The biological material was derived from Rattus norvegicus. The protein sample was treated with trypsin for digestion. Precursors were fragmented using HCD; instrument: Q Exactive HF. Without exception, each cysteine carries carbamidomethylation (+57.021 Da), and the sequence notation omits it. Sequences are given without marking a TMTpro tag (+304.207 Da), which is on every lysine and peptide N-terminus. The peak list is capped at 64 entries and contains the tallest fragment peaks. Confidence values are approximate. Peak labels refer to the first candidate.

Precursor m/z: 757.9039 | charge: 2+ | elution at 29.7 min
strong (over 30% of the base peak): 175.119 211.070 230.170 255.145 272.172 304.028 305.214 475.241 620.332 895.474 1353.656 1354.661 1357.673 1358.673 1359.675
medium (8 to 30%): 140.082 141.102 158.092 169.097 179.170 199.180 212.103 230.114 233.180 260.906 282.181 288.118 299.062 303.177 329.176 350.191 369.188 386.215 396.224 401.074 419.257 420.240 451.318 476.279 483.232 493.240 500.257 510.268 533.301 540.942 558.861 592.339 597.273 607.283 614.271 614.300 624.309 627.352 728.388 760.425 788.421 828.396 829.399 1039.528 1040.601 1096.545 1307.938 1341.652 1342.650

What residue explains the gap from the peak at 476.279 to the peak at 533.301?
The interval measures 57.022 and matches glycine (G), residue mass 57.021.

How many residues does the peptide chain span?
The peptide is 12 residues long.

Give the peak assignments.
158.092 y1-NH3; 175.119 y1; 255.145 y2-NH3; 272.172 y2; 282.181 int(PAL); 305.214 whole tag; 369.188 y3-NH3; 386.215 y3; 396.224 int(PALN); 419.257 b1; 476.279 b2; 483.232 y4-NH3; 500.257 y4; 510.268 int(PALNN); 533.301 b3; 592.339 a4; 597.273 y5-NH3; 614.300 y5; 620.332 b4; 624.309 int(PALNNN); 760.425 a6; 788.421 b6; 895.474 y8; 1039.528 y10; 1096.545 y11

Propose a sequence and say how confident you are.
NGGSPALNNNPR [99%]

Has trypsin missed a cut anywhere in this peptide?
No missed cleavages.

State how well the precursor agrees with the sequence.
The error is +0.7 ppm relative to the theoretical m/z of 757.9034.

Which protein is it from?
Phospholipid phosphatase 3 (Plpp3, P97544), residues 16 to 27; number of other genes with the same peptide: 1.

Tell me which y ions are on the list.
y1, y2, y3, y4, y5, y8, y10 and y11.